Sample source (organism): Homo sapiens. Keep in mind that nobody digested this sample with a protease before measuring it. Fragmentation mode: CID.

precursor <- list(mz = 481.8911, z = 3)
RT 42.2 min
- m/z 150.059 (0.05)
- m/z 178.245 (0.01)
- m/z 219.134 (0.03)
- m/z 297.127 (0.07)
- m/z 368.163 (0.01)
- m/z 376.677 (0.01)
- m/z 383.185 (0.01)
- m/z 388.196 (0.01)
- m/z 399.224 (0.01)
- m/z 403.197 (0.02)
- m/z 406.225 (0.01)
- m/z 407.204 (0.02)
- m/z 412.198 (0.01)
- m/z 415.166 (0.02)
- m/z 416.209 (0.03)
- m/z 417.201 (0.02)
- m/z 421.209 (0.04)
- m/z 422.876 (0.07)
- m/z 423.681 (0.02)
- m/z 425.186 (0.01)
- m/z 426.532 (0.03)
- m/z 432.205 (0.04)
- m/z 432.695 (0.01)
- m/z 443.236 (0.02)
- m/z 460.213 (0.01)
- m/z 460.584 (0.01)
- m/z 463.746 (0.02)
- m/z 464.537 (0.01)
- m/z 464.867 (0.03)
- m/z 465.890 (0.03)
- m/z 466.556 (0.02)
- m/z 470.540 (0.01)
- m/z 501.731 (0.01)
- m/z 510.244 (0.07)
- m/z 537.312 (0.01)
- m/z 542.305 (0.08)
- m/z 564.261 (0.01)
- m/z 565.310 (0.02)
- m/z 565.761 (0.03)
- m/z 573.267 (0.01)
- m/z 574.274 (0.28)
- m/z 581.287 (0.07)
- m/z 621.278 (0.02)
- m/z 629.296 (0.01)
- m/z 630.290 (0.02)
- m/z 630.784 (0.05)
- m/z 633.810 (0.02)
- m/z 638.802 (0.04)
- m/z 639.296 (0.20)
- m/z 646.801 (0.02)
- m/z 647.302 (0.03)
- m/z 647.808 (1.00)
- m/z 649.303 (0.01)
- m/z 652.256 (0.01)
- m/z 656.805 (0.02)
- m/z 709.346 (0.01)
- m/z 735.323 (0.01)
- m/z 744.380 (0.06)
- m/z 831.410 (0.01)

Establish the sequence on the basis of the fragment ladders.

Charge 3+ and m/z 481.8911 put the neutral mass of the precursor at 1442.651 Da.

Beginning at water plus a proton (19.018), read the y ions from the C-terminus:
y1 150.059: +131.041 = M
y2 297.127: +147.068 = F
y3 425.186: +128.059 = Q
y4 581.287: +156.101 = R
y5 709.346: +128.059 = Q
From the end of the y ladder to the whole peptide (MH+): 734.31 = unidentified residues

b-ion ladder, read starting at the N-terminus, from a single proton (1.007):
b? 621.278: +620.271 = unidentified residues
b? 735.323: +114.045 = N

The steps fix (620.271 Da)NQRQFM, where a mass stands for residues that they leave open.

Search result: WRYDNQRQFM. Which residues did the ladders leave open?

620.271 Da is WRYD, whose residues add up to 620.271.
Its calculated mass is 1442.651 Da, and the precursor gives 1442.651.

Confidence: very high, 99%
Peak assignments:
150.059  y_1
297.127  y_2
425.186  y_3
581.287  y_4
709.346  y_5
412.198  y_6^2
629.296  y_9^2
621.278  b_4
735.323  b_5
368.163  b_5^2
510.244  b_7^2
574.274  b_8^2
647.808  b_9^2
564.261  y_4-NH3
423.681  b_6-NH3^2
501.731  b_7-NH3^2
565.761  b_8-NH3^2
638.802  b_9-H2O^2
639.296  b_9-NH3^2